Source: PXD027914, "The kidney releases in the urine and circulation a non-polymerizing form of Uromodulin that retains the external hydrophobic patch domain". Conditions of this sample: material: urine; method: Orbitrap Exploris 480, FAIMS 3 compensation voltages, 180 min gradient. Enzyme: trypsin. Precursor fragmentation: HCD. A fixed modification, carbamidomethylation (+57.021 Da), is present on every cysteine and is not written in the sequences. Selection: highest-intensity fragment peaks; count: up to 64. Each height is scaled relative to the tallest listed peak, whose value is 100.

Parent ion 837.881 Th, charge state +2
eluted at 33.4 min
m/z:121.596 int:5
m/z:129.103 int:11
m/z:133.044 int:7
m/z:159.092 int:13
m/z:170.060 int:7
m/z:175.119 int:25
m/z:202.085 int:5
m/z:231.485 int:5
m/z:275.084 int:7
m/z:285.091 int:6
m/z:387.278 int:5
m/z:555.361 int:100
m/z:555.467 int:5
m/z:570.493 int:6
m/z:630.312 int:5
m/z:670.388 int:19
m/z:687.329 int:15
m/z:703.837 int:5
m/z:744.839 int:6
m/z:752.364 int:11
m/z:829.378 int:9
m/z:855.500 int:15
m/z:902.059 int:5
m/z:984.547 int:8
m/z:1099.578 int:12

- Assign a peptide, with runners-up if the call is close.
  * WDNCDEGKDPAVIR 99%

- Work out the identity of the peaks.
  175.119 y1 | 387.278 y3 | 555.361 y5 | 670.388 y6 | 855.500 y8 | 984.547 y9 | 1099.578 y10 | 630.312 y11++ | 687.329 y12++ | 744.839 y13++ | 829.378 parent-NH3++ | 133.044 C(cam) immonium | 159.092 W immonium

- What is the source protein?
  Ganglioside GM2 activator (GM2A, P17900), residues 36 to 49.

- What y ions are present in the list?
  y1, y3, y5, y6, y8, y9, y10, y11, y12 and y13.

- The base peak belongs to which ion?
  Ion y5 is the peak at m/z 555.361: the last 5 residues (PAVIR), charge 1+.

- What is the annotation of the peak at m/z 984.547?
  mz=984.547; ion=y9; description=the last 9 residues (EGKDPAVIR), charge 1+